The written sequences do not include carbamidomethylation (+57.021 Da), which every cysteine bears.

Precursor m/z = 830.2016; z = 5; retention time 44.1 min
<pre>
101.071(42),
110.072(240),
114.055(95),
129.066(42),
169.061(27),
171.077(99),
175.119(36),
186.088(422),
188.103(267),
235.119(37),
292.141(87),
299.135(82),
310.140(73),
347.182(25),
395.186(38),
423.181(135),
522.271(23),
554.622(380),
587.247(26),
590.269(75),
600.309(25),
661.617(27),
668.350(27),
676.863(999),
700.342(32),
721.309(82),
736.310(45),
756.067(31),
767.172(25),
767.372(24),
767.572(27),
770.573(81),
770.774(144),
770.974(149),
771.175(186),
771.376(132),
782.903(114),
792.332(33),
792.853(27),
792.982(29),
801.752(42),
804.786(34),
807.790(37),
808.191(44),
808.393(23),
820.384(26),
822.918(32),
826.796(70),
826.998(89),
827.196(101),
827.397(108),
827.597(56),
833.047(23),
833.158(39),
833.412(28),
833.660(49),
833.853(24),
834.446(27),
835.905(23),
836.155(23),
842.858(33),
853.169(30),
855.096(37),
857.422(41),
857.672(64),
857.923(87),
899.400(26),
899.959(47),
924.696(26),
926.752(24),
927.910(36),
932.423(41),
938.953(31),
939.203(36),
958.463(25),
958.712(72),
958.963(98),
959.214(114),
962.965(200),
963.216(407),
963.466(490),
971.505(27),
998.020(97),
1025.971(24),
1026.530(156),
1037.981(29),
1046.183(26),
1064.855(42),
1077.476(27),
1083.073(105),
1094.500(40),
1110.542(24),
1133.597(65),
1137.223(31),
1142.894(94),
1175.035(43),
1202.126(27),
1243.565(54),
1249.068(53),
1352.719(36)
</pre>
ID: [+42.0106]-AGQPGHMPHGGSSNNLCHTLGPVHPPDPQRHPNTLSFR
Confidence: 99%
Calculated mass: 4145.9562 Da; Bonds covered: 21 of 37; Order not fixed by the main ion series: P4-H6, G10-N15, P22-V23, P26-D27, P28-R30, P32-F37
Peak labels:
- 676.863: y11^2
- 186.088: int. GQ
- 554.622: y14^3
- 110.072: imm H
- 771.175: y35^5+3i
- 1026.530: y18^2
- 770.974: y35^5+2i
- 770.774: y35^5+i
- 423.181: int. PGHM
- 782.903: y13^2
- 827.397: precursor-NH3^5+3i
- 1083.073: y19^2
- 827.196: precursor-NH3^5+2i
- 171.077: b2
- 998.020: y17^2
- 114.055: b1
- 1142.894: y31^3
- 826.998: precursor-NH3^5+i
- 292.141: int. PGH
- 721.309: b7
- 299.135: b3
- 770.573: y35^5
- 590.269: b6
- 310.140: int. PPD
- 826.796: precursor-NH3^5
- 1133.597: y20^2
- 1243.565: b24^2
- 899.959: y15^2
- 736.310: b15^2
- 1175.035: b23^2
- 801.752: y21^3
- 1064.855: y29^3
- 101.071: imm Q
- 932.423: b27^3
- 855.096: y22^3
- 235.119: int. PH
- 1352.719: y11
- 175.119: y1
- 822.918: y14-NH3^2
- 756.067: y20^3
- 1202.126: y21^2
- 661.617: b19^3
- 834.446: y7
- 792.853: b16^2
- 668.350: y11-NH3^2
- 971.505: y8
- 600.309: y15^3
- 1110.542: y30^3
- 522.271: y13^3

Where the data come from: Sample source (organism): Homo sapiens. The digesting enzyme was trypsin. How were the ions fragmented? By HCD.